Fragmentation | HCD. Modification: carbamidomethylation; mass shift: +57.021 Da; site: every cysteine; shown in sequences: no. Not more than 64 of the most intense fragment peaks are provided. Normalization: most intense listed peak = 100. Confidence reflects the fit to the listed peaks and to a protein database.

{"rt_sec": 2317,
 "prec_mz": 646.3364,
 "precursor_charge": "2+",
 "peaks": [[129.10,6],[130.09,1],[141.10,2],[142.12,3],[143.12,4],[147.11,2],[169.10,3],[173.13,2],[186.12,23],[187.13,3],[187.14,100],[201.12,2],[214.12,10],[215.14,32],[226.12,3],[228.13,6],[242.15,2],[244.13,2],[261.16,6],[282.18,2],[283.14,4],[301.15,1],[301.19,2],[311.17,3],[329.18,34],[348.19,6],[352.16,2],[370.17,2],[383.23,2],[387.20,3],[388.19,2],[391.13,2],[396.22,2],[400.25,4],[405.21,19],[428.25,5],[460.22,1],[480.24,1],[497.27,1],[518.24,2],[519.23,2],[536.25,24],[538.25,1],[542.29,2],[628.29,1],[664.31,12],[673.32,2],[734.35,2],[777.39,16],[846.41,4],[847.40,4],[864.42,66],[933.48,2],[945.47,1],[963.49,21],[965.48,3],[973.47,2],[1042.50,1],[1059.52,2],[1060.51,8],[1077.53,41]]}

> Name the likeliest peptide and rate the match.
TLNVSLQMGSNK
How sure: 0.99

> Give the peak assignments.
  147.11 y(1)
  261.16 y(2)
  348.19 y(3)
  405.21 y(4)
  536.25 y(5)
  664.31 y(6)
  777.39 y(7)
  864.42 y(8)
  963.49 y(9)
  1077.53 y(10)
  215.14 b(2)
  329.18 b(3)
  428.25 b(4)
  129.10 y(1)-H2O
  130.09 y(1)-NH3
  244.13 y(2)-NH3
  387.20 y(4)-H2O
  388.19 y(4)-NH3
  518.24 y(5)-H2O
  846.41 y(8)-H2O
  847.40 y(8)-NH3
  945.47 y(9)-H2O
  1059.52 y(10)-H2O
  1060.51 y(10)-NH3
  311.17 b(3)-H2O
  497.27 b(5)-H2O
  187.14 a(2)
  301.19 a(3)
  400.25 a(4)
  173.13 internal SL-CO
  186.12 internal NV-CO
  201.12 internal SL
  214.12 internal NV
  228.13 internal LN
  242.15 internal LQ
  283.14 internal NVS-H2O
  301.15 internal NVS
  460.22 internal SLQM
  187.13 internal NV-CO 13C

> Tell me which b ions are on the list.
b2, b3 and b4.